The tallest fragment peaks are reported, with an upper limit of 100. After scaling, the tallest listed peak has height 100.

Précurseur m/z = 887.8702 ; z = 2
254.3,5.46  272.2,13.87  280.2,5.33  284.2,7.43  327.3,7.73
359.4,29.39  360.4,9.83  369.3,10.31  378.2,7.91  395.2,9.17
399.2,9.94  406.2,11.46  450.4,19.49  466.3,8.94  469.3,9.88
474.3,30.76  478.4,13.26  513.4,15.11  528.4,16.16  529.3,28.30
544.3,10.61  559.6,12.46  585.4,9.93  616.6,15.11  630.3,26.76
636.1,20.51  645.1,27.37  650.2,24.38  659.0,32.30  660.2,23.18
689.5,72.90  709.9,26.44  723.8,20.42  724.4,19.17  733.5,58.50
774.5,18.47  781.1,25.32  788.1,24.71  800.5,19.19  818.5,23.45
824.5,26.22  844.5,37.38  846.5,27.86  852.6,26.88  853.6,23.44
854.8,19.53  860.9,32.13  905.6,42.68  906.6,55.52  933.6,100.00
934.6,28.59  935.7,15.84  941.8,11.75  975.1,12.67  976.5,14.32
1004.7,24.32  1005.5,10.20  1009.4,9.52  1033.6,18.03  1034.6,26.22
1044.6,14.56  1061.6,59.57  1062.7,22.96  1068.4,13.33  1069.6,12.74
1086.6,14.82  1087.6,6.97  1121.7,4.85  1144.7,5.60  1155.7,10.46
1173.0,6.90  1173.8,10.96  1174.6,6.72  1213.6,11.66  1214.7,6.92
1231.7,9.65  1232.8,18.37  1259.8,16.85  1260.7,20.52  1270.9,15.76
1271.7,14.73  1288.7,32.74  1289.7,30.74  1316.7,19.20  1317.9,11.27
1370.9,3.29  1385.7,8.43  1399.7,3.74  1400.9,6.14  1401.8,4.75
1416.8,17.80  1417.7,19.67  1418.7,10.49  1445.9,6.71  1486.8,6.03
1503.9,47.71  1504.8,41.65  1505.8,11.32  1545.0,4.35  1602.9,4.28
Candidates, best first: none found

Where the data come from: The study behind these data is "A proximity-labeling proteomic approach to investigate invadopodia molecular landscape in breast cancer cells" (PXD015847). This one is from Homo sapiens. Conditions of this sample: strain: MDA-MB-231; material: cells; extract: avidin pulldown of biotinylated proteins. The protease here was trypsin. Data acquired on LTQ Orbitrap Velos. Fragment tolerance: 0.5 m/z.